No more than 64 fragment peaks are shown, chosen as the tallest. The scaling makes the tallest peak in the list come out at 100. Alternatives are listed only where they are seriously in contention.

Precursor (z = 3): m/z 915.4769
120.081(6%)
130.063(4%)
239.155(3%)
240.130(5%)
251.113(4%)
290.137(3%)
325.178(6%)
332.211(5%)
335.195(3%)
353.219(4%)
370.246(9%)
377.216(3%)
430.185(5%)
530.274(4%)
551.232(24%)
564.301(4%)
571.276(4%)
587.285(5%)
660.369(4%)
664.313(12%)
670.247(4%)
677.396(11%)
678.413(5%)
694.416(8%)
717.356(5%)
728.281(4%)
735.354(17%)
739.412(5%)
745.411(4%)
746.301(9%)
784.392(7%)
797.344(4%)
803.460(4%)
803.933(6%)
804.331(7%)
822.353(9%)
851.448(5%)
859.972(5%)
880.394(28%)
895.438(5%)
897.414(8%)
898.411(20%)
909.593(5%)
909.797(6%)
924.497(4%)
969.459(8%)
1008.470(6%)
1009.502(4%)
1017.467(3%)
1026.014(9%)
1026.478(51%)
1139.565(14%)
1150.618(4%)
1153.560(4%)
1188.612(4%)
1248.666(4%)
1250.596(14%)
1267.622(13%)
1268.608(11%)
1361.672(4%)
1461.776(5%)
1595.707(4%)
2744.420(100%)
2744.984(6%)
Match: QKLPNLPGTSIDNVQLGAYAISDDSK
Chance of being right: 90%
PTMs: none | Chemical formula: C119H194N32O42 | Monoisotopic mass: 2743.4028 Da | Backbone bonds with an ion: 10 of 25 | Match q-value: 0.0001 | Order not fixed by the main ion series: Q1-L3, P4-L6, P7-V14, S22-K26
Assigned peaks: [(120.081, "b2-H2O++"), (239.155, "b2-H2O"), (240.130, "b2-NH3"), (353.219, "b3-NH3"), (370.246, "b3"), (551.232, "y5"), (571.276, "internal-PGTSID"), (664.313, "y6"), (677.396, "b6-NH3"), (694.416, "b6"), (735.354, "y7"), (739.412, "b14++"), (851.448, "b16-NH3++"), (859.972, "b16++"), (880.394, "y8-H2O"), (898.411, "y8"), (909.797, "parent-NH3+++"), (969.459, "y9"), (1008.470, "y10-H2O"), (1017.467, "y20-NH3++"), (1026.014, "y20++"), (1026.478, "y10"), (1139.565, "y11"), (1250.596, "y12-NH3"), (1267.622, "y12"), (2744.420, "parent")]

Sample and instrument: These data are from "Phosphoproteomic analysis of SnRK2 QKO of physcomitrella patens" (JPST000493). Sample conditions: organism: Physcomitrella patens. Digested with trypsin. The mass spectrometer was TripleTOF 5600.